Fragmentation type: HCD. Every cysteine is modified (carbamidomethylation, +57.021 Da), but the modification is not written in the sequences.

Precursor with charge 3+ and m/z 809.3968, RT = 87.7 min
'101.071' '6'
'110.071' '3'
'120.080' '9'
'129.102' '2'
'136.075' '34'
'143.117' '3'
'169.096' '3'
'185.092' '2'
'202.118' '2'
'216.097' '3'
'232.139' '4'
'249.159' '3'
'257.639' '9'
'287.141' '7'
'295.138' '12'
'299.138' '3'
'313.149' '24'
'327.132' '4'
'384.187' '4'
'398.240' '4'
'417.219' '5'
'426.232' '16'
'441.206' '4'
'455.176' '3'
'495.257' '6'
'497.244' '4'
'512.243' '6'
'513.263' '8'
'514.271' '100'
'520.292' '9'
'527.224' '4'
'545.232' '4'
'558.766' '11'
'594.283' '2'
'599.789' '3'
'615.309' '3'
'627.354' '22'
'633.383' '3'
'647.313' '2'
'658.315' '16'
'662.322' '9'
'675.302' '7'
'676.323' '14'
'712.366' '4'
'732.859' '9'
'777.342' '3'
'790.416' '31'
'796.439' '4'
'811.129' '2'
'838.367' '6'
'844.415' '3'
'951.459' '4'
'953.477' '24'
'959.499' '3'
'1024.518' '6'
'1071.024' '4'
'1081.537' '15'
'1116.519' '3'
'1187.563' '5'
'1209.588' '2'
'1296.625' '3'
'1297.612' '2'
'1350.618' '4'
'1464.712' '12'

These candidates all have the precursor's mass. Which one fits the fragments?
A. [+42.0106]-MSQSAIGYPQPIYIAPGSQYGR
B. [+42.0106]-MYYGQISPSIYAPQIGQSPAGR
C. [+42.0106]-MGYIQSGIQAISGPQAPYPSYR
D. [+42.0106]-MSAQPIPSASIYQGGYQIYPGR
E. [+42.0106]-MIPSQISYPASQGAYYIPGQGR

[+42.0106]-MIPSQISYPASQGAYYIPGQGR, listed as E. The b and y ion matches total 1 for A, 1 for B, 0 for C, 2 for D and 15 for E.

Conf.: secure
Annotated peaks:
y(2) +GR	232.139
y(4) +GQ	417.219
y(5) +P	514.271
y(5)++	257.639
y(6) +I	627.354
y(7) +Y	790.416
y(8) +Y	953.477
y(9) +A	1024.518
y(10) +G	1081.537
y(11) +Q	1209.588
y(12) +S	1296.625
y(14) +PA	1464.712
y(14)++	732.859
b(2) +[+42.0106]-MI	287.141
b(6)	712.366
y(5)-NH3	497.244
internal PA	169.096
internal PS	185.092
internal SQ	216.097
internal PSQ-H2O	295.138
internal YY-CO	299.138
internal PSQ	313.149
internal YY	327.132
internal PASQ	384.187
internal IPSQ	426.232
internal PASQG	441.206
internal PASQGA	512.243
internal PSQIS	513.263
internal PSQISY	676.323
imm. Q	101.071
imm. Y	136.075